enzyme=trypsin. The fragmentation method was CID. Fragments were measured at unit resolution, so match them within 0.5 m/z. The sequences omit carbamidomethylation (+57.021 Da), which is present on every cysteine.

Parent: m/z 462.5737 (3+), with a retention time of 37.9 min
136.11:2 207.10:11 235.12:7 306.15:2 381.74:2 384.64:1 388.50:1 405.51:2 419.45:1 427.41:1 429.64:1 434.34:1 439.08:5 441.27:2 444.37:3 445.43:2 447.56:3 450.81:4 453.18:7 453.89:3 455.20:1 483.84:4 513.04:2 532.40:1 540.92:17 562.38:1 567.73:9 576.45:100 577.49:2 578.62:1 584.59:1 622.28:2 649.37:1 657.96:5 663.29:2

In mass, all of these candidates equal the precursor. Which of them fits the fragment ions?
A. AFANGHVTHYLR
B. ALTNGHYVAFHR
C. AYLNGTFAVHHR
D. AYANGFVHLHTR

Option D. b and y ions matched to peaks: 3 for A, 1 for B, 4 for C and 10 for D.

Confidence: 99%
Peaks accounted for: 136.11 Imm-Y, 207.10 a2 or y3++, 235.12 b2, 439.08 y11+++, 483.84 y8++, 540.92 y9++, 567.73 y10-H2O++ or y10-NH3++, 576.45 y10++, 657.96 y11++, 663.29 y5